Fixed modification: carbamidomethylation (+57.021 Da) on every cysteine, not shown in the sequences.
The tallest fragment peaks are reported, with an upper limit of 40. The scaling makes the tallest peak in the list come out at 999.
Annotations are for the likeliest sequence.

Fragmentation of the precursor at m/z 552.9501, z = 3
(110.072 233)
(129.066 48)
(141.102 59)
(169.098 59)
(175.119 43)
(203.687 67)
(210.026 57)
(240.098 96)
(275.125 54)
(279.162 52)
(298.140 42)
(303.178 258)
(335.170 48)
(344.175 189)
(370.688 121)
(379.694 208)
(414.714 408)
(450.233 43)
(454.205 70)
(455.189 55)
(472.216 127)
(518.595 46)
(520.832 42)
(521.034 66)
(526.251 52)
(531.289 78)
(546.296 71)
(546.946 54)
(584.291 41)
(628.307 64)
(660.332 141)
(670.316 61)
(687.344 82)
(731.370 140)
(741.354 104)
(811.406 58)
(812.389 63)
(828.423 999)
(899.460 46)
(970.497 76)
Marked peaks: 175.119 is y1 +R | 303.178 is y2 +Q | 531.289 is y4 +ID | 660.332 is y5 +E | 731.370 is y6 +A | 828.423 is y7 +P | 414.714 is y7++ | 899.460 is y8 +A | 450.233 is y8++ | 970.497 is y9 +A | 472.216 is b4 | 687.344 is b6 +SK | 344.175 is b6++ | 379.694 is b7++ +A | 454.205 is b4-H2O | 455.189 is b4-NH3 | 670.316 is b6-NH3 | 335.170 is b6-H2O++ | 741.354 is b7-NH3 | 370.688 is b7-H2O++ | 811.406 is b8-H2O | 812.389 is b8-NH3 | 546.946 is parent-H2O+++ | 141.102 is int. AP-CO | 169.098 is int. AP | 298.140 is int. PAE | 526.251 is int. PAEID
Plausible peptides: {"[+43.0058]-NADKSKAAPAEIDQR": "very strong"}
Modified residues: carbamylation on the N-terminus
Theoretical neutral mass: 1655.8227 Da
Matched intensity: 80%
Protein: DNA-binding protein SATB2 (SATB2, Q9UPW6)
Protein positions: 719-733
Residues the ladder does not order: N1-K4, S5-K6, I12-D13

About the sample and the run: The sample analysed here came from Homo sapiens. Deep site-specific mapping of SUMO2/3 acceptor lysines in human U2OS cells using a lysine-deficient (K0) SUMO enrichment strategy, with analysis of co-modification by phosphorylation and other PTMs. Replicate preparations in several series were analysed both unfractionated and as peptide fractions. Recorded for this sample: strain: U2OS; material: cells; method: Q Exactive HF; fraction: F1. Tandem mass spectra were obtained by HCD.